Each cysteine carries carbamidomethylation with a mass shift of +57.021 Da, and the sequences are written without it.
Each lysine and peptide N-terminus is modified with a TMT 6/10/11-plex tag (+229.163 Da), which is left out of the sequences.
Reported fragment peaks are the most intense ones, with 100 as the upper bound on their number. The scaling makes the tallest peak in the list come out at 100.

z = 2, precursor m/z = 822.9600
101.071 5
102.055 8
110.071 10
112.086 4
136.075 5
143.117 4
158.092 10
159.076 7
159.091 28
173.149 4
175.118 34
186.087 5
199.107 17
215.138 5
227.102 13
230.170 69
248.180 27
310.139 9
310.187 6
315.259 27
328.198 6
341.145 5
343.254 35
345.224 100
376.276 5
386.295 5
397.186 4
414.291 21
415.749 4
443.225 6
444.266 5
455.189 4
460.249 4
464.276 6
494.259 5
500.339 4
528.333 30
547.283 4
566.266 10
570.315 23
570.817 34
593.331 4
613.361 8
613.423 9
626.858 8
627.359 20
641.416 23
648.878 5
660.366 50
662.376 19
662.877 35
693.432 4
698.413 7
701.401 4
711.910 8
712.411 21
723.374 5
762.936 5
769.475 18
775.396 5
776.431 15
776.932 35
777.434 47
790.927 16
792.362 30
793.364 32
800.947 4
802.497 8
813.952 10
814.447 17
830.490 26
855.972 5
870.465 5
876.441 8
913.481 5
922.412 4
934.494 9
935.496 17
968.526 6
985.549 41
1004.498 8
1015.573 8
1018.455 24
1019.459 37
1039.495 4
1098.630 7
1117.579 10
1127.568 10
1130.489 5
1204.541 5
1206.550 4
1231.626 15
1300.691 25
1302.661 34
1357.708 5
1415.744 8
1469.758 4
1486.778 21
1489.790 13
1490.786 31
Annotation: {"immonium Q": 101.071, "immonium R-NH3": 112.086, "y(1)-NH3": 158.092, "y(1)": 175.118, "cleaved tag": 230.170, "a(1)": 315.259, "y(3)-NH3": 328.198, "b(1)": 343.254, "y(3)": 345.224, "a(2)": 386.295, "b(2)": 414.291, "y(4)-NH3": 443.225, "y(4)": 460.249, "a(3)": 500.339, "b(3)": 528.333, "y(5)": 547.283, "a(4)": 613.423, "b(4)": 641.416, "y(6)": 660.366, "b(5)": 769.475, "y(7)": 775.396, "precursor-H2O 2+": 813.952, "precursor-NH3 2+": 814.447, "y(8)": 876.441, "b(7)-NH3": 968.526, "b(7)": 985.549, "y(9)": 1004.498, "b(8)": 1098.630, "y(10)": 1117.579, "y(11)": 1231.626, "b(10)": 1300.691, "y(12)": 1302.661, "b(11)": 1357.708}
Proposed peptides:
1. IANLQTDLSDGLR, confident, 99%
Modified residues: only the fixed ones
Chemical formula: C67[13C]4H122N19[15N]O24
Monoisotopic mass: 1643.9045 Da
Explained intensity: 44%
Source protein: Calponin-homology (CH) domain-containing protein (FLNA, A0ABI7VSR4)
Residues: 64-76
Species: Felis catus
Observed mass: 1643.905 Da
Residues the ladder does not order: none

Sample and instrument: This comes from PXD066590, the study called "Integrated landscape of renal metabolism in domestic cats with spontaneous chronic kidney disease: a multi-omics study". The sample originates from Felis catus. Sample conditions: material: kidney cortex. Proteins were proteolysed with trypsin. Spectrometer: Orbitrap Fusion Lumos.